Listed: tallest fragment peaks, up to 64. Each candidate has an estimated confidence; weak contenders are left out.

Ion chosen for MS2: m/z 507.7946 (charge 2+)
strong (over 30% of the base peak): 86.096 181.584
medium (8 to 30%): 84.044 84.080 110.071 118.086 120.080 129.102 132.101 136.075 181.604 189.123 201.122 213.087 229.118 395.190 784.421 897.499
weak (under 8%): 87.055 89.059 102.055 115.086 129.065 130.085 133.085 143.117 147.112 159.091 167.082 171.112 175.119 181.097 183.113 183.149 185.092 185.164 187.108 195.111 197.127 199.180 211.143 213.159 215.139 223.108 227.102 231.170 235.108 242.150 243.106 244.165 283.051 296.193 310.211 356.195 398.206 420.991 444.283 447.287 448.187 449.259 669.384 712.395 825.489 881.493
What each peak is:
| m/z | ion |
|---|---|
| 118.086 | y1 |
| 231.170 | y2 |
| 171.112 | b2 |
| 242.150 | b3 |
| 356.195 | b4 |
| 669.384 | b7 |
| 784.421 | b8 |
| 897.499 | b9 |
| 213.159 | y2-H2O |
| 143.117 | a2 |
| 243.106 | int(GAN) |
| 86.096 | L/I immonium |
| 87.055 | N immonium |
Suggested sequence: LGANSLLDLV (firm)
Calculated monoisotopic mass: 1013.5757 Da
Precursor mass error: -1.0 ppm
Share of listed intensity explained: 34%
Backbone bonds with an ion: 6 of 9
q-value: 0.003
Measured neutral mass: 1013.575 Da
Residues whose order the peaks leave open: L1-G2, S5-L7

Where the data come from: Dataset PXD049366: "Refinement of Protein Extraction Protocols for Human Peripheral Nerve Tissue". Species sampled: Homo sapiens. Experimental condition: material: sural nerve tissue, fresh frozen; extract: RIPA buffer then 8 M urea, Bullet Blender; dose: 4700 µg tissue. Digestion: trypsin. The peptide ions were fragmented by HCD; the mass spectrometer was Orbitrap Eclipse.